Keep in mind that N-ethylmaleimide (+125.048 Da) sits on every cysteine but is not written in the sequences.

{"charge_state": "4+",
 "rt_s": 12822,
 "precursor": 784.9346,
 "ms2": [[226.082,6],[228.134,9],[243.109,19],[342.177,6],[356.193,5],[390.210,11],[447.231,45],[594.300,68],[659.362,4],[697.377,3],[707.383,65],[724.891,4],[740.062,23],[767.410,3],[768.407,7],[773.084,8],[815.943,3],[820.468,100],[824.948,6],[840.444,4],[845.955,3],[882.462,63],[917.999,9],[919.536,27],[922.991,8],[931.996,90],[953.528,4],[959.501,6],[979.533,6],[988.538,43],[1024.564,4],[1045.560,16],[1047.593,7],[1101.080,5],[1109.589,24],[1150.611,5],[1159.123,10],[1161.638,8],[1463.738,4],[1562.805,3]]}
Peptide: ATKPLEEALASSHLSLDVINQVILFGGGTR - good, 90%
Molecular formula: C139H230N38O44
Calculated monoisotopic mass: 3135.6928 Da
Mass error: +5.2 ppm
Bond coverage: 16 of 29
Order taken from the database: A1-A8, S11-L14, G27-R30
Peak labels:
| m/z | ion |
|---|---|
| 390.210 | y4 |
| 447.231 | y5 |
| 594.300 | y6 |
| 707.383 | y7 |
| 820.468 | y8 |
| 919.536 | y9 |
| 1047.593 | y10 |
| 1161.638 | y11 |
| 840.444 | b8 |
| 953.528 | b9 |
| 1024.564 | b10 |
| 724.891 | b14^2+ |
| 768.407 | b15^2+ |
| 824.948 | b16^2+ |
| 882.462 | b17^2+ |
| 931.996 | b18^2+ |
| 988.538 | b19^2+ |
| 659.362 | b19^3+ |
| 1045.560 | b20^2+ |
| 697.377 | b20^3+ |
| 1109.589 | b21^2+ |
| 740.062 | b21^3+ |
| 1159.123 | b22^2+ |
| 773.084 | b22^3+ |
| 815.943 | b16-H2O^2+ |
| 922.991 | b18-H2O^2+ |
| 979.533 | b19-H2O^2+ |
| 1101.080 | b21-NH3^2+ |
| 1150.611 | b22-NH3^2+ |
| 228.134 | IN internal |
| 243.109 | NQ internal |
| 342.177 | NQV internal |
| 356.193 | INQ internal |

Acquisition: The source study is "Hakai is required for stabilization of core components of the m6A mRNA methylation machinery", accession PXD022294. Species: Drosophila melanogaster. Conditions of this sample: strain: S2R+; material: cells; genotype: control knockdown (lacZ dsRNA). The protease here was trypsin. Fragmentation: HCD; instrument: Q Exactive Plus.